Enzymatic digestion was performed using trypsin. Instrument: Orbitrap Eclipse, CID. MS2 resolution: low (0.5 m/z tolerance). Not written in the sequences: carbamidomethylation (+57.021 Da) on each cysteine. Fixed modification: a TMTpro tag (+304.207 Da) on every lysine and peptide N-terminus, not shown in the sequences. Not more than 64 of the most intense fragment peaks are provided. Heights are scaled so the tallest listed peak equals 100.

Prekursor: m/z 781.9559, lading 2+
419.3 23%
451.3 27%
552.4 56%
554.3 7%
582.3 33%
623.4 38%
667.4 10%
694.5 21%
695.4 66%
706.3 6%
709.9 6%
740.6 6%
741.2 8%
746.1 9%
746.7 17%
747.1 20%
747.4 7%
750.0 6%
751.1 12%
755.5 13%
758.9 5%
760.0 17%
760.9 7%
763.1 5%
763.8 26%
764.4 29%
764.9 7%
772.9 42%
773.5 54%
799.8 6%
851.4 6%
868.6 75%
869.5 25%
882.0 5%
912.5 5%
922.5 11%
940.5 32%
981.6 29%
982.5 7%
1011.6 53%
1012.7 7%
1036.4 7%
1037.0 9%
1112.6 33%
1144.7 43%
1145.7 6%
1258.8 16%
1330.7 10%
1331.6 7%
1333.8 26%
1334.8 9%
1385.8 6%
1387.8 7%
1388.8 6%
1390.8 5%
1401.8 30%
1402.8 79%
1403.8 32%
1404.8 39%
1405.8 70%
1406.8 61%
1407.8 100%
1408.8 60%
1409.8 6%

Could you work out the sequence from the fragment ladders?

The precursor ion (m/z 781.9559, charge 2+) has a neutral mass of 1561.897 Da.

y series read C-terminus first; origin at water plus a proton (19.018):
y1 451.3: +432.3 = K(+304.21)
y2 552.4: +101.1 = T
y3 623.4: +71.0 = A
y4 694.5: +71.1 = A
y6 868.6: +174.1 = possibly S + S
y7 981.6: +113.0 = L/I
y8 1144.7: +163.1 = Y
From the last y ion up to MH+: 418.2 = N with the terminal +304.21

b-ion series, N-terminus onward, starting at 1.007 (a proton):
b1 419.3: +418.3 = N with the terminal +304.21
b2 582.3: +163.0 = Y
b3 695.4: +113.1 = L/I
b? 940.5: +245.1 = a gap that may be M + N (this step gives no order)
b? 1011.6: +71.1 = A
b? 1112.6: +101.0 = T
From the final b ion to the whole peptide (MH+ minus water): 432.3 = K(+304.21)

Putting the steps together: NYL[174.1]AATK. This is not a full sequence. Leu and Ile weigh the same, so both are written L.

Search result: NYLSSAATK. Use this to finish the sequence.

SS accounts for the 174.1 gap (calc. 174.064).
Its calculated mass is 1561.896 Da, and the precursor gives 1561.897.

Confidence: high, 99%
Ions assigned: 868.6: y6; 695.4: b3; 552.4: y2; 1011.6: b7; 1144.7: y8; 772.9: precursor-H2O(2+); 623.4: y3; 1112.6: b8; 582.3: b2; 940.5: b6; 981.6: y7; 764.4: b4-H2O or y5-NH3; 451.3: y1; 419.3: b1; 694.5: y4; 922.5: b6-H2O; 667.4: a3; 1012.7: b7 M+1; 554.3: a2; 982.5: y7 M+1; 1145.7: y8 M+1; 912.5: a6